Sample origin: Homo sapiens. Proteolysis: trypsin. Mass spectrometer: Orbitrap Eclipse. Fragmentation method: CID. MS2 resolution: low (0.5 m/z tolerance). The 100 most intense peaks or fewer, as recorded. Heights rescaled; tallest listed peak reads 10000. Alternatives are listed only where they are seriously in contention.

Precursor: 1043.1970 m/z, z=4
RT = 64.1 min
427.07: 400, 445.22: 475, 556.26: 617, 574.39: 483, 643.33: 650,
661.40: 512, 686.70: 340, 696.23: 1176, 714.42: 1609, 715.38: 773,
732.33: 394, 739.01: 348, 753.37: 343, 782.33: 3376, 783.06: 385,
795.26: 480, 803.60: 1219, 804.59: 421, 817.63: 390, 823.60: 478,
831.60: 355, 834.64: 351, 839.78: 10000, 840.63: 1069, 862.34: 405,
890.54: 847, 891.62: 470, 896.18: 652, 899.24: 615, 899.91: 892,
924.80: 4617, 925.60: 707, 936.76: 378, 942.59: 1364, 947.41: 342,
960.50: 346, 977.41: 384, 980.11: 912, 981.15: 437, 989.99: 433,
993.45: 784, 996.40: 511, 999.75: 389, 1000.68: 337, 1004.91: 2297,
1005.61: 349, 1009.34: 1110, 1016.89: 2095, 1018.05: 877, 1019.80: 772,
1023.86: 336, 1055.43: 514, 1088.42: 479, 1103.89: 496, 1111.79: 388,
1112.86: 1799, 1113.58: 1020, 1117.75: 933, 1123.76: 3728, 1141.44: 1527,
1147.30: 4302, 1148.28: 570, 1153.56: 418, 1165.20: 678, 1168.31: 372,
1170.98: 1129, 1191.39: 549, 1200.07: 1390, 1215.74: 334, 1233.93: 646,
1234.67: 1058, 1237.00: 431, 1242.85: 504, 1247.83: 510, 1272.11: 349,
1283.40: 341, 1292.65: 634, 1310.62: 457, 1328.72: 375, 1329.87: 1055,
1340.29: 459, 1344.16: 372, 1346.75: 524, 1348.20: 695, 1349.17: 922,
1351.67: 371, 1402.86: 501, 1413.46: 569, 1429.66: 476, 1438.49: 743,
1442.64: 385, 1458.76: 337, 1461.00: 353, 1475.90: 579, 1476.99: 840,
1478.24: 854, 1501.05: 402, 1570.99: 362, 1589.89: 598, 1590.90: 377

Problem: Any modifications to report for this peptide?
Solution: Yes, the peptide is modified: acetylation on the N-terminus, carbamidomethylation on C21 and a TMTpro tag on K35.

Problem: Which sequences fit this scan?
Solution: [+42.0106]-AEDSESAASQQSLELDDQDTC[+57.0215]GIDGDNEEETEHAK[+304.2071] 99%

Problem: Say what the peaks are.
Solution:
y11++: 782.33
y12++: 839.78
y14++: 924.80
y17++: 1112.86
y7+: 1147.30
y7+ iso1: 1148.28
y19++: 1233.93

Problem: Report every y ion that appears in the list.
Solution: y7, y11, y12, y14, y17 and y19.

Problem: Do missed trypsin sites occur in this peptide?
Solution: Missed cleavages: none.

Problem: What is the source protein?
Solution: Glycylpeptide N-tetradecanoyltransferase 2 (NMT2, O60551), residues 2 to 36.

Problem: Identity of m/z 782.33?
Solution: m/z 782.33 is identified as y11++, representing the last 11 residues (GDNEEETEHAK), charge 2+.